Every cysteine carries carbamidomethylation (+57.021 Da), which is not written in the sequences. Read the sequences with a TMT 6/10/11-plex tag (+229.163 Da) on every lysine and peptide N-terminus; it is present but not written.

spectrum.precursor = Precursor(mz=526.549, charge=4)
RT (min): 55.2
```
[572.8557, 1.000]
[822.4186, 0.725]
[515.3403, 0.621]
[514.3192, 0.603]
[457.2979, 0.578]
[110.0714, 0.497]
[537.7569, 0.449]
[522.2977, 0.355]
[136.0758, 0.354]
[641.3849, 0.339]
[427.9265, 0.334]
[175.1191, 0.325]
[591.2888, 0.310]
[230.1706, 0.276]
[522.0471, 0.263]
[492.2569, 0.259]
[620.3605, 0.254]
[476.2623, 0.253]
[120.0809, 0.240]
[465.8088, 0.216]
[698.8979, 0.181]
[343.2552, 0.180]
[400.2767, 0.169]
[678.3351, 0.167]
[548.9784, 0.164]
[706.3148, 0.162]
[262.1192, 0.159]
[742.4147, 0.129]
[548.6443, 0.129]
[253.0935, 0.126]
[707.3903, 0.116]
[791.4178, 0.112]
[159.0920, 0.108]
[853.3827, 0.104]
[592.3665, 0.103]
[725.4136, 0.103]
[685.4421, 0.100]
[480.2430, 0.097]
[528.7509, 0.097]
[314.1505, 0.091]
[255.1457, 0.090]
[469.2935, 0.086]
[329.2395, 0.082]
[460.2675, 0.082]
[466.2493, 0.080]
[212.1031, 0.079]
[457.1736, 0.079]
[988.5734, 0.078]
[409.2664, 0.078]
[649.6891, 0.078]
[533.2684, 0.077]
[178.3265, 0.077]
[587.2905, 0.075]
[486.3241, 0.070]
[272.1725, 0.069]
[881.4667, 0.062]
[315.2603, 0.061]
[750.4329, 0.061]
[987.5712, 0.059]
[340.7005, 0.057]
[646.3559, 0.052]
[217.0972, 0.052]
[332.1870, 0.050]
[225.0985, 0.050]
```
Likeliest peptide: LNYSDHDVIKWVR
How sure: 99%
Competing matches: nothing close
Elemental formula: C91[13C]8H153N23[15N]2O25
Calculated monoisotopic mass: 2102.1679 Da
Matched intensity: 68%
Bonds covered: 11 of 12
Protein match: AP-2 complex subunit mu (AP2M1, Q96CW1)
Organism: Homo sapiens
Precursor neutral mass: 2102.167 Da
Stretches of unproven order: W11-V12
Peak identities: 572.8557 is y7++ | 822.4186 is b5+ | 515.3403 is y6++ | 457.2979 is b2+ | 110.0714 is imm(H) | 537.7569 is b7++ | 522.2977 is precursor-NH3++++ | 136.0758 is imm(Y) | 641.3849 is y8++ | 427.9265 is y8+++ | 175.1191 is y1+ | 230.1706 is tag ion | 522.0471 is precursor-H2O++++ | 620.3605 is b3+ | 465.8088 is y5++ | 698.8979 is y9++ | 343.2552 is b1+ | 548.9784 is b10+++ iso1 | 742.4147 is y10++ | 548.6443 is b10+++ | 253.0935 is int(DH) | 707.3903 is b4+ | 159.0920 is imm(W) | 592.3665 is a3+ | 685.4421 is int(DVIK) | 480.2430 is b6++ | 528.7509 is b7-H2O++ | 460.2675 is y3+ | 409.2664 is y4++ | 587.2905 is b8++ | 315.2603 is a1+ | 225.0985 is int(DH-CO)

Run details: Sample: Homo sapiens. Conditions of this sample: material: cultured cells. The sample was digested using trypsin. MS/MS on Orbitrap Fusion Lumos, fragmentation by HCD.